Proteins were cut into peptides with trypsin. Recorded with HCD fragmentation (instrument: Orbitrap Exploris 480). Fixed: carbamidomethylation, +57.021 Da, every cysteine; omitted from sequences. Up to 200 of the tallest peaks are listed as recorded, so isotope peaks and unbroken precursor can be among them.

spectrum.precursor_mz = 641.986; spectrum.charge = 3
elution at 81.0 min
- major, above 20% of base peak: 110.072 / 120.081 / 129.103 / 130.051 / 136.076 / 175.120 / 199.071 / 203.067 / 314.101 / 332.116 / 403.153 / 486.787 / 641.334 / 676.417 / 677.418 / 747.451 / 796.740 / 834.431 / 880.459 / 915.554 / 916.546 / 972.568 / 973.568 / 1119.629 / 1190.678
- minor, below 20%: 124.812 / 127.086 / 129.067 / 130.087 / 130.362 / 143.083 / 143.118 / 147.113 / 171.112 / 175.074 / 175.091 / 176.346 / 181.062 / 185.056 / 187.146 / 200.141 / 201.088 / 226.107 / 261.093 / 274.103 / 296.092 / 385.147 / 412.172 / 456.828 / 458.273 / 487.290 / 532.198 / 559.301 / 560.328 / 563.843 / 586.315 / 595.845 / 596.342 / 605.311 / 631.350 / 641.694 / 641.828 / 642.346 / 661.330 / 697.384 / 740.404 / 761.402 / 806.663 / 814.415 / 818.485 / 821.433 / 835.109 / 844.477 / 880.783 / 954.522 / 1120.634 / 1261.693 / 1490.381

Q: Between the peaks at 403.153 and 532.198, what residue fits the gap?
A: The observed gap, 129.045, agrees with the residue mass of glutamate (E), 129.043.

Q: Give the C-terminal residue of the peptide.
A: It is lysine (K).

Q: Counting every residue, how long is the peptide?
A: 18 residues in total.

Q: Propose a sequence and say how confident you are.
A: (+42.01)-SSDAEMAAFGPAAPYLRK
Match confidence: firm

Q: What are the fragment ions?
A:
972.568 → y_9
676.417 → y_5
129.103 → y_1-H2O
915.554 → y_8
120.081 → F immonium
1119.629 → y_10
332.116 → b_3
130.051 → b_1
403.153 → b_4
486.787 → y_9++
973.568 → y_9 13C
747.451 → y_6
1190.678 → y_11
314.101 → b_3-H2O
199.071 → b_2-H2O
203.067 → internal SD
136.076 → Y immonium
677.418 → y_5 13C
532.198 → b_5
818.485 → y_7
201.088 → internal AE
761.402 → y_14++
631.350 → y_12++
1120.634 → y_10 13C
560.328 → y_10++
595.845 → y_11++
487.290 → y_9++ 13C
458.273 → y_8++
200.141 → y_3-NH3++
1261.693 → y_12
130.087 → y_1-NH3
147.113 → y_1
261.093 → internal EM
596.342 → y_11++ 13C
185.056 → internal SD-H2O
175.074 → internal SD-CO
274.103 → internal SDA
143.083 → internal AA

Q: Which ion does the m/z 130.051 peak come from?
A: mz=130.051; ion=b_1; description=the first residue (S), charge 1+

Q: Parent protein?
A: Myosin-4-like (LOC110075078, A0A6J0SZ37, Pogona vitticeps), residues 2 to 19.